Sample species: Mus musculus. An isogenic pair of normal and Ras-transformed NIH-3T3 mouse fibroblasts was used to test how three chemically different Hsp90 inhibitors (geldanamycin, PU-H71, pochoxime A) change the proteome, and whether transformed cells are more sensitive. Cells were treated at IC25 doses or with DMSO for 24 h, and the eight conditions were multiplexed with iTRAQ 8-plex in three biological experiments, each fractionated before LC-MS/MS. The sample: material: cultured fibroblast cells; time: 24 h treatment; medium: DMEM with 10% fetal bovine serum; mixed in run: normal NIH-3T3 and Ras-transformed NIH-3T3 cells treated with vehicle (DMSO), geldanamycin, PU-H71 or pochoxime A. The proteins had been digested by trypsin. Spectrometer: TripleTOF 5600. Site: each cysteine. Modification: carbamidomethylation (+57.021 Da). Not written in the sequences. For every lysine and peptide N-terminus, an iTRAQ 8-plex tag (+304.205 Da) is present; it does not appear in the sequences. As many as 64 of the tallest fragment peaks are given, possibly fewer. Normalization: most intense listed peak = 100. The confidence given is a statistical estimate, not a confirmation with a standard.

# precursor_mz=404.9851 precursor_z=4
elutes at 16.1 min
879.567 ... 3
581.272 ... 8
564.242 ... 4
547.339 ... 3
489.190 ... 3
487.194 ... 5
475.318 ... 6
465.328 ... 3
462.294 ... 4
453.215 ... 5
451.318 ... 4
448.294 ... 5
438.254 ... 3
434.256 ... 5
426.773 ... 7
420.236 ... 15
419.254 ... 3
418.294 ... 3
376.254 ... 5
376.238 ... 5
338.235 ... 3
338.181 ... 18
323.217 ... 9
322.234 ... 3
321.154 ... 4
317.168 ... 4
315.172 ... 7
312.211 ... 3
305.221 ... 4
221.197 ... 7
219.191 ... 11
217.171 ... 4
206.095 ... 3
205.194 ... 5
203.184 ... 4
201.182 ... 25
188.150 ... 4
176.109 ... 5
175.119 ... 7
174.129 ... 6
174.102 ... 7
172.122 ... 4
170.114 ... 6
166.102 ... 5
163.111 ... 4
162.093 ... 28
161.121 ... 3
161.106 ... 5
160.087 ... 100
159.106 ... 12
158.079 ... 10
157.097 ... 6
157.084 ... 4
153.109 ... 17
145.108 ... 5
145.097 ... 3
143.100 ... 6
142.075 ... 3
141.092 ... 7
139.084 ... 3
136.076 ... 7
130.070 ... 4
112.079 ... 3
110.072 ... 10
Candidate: DKALQDYR
Chance of being right: 0.99
Precursor mass error: -1.9 ppm
Intensity explained: 16%
Backbone bonds with an ion: 7 of 7
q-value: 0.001
From protein: 26S proteasome regulatory subunit 10B (Psmc6, P62334)
Organism: Mus musculus
Measured neutral mass: 1615.911 Da
What each peak is:
879.567 ... 3 <?>
581.272 ... 8 <y4>
564.242 ... 4 <y4-NH3>
547.339 ... 3 <?>
489.190 ... 3 <?>
487.194 ... 5 <?>
475.318 ... 6 <?>
465.328 ... 3 <?>
462.294 ... 4 <b3²⁺>
453.215 ... 5 <y3>
451.318 ... 4 <?>
448.294 ... 5 <?>
438.254 ... 3 <?>
434.256 ... 5 <?>
426.773 ... 7 <b2²⁺>
420.236 ... 15 <b1>
419.254 ... 3 <?>
418.294 ... 3 <?>
376.254 ... 5 <?>
376.238 ... 5 <?>
338.235 ... 3 <?>
338.181 ... 18 <y2>
323.217 ... 9 <?>
322.234 ... 3 <?>
321.154 ... 4 <y2-NH3>
317.168 ... 4 <?>
315.172 ... 7 <?>
312.211 ... 3 <?>
305.221 ... 4 <?>
221.197 ... 7 <?>
219.191 ... 11 <?>
217.171 ... 4 <?>
206.095 ... 3 <?>
205.194 ... 5 <?>
203.184 ... 4 <?>
201.182 ... 25 <?>
188.150 ... 4 <?>
176.109 ... 5 <?>
175.119 ... 7 <y1>
174.129 ... 6 <?>
174.102 ... 7 <?>
172.122 ... 4 <?>
170.114 ... 6 <?>
166.102 ... 5 <?>
163.111 ... 4 <?>
162.093 ... 28 <?>
161.121 ... 3 <?>
161.106 ... 5 <?>
160.087 ... 100 <?>
159.106 ... 12 <?>
158.079 ... 10 <?>
157.097 ... 6 <?>
157.084 ... 4 <?>
153.109 ... 17 <?>
145.108 ... 5 <?>
145.097 ... 3 <?>
143.100 ... 6 <?>
142.075 ... 3 <?>
141.092 ... 7 <?>
139.084 ... 3 <?>
136.076 ... 7 <Imm-Y>
130.070 ... 4 <?>
112.079 ... 3 <?>
110.072 ... 10 <?>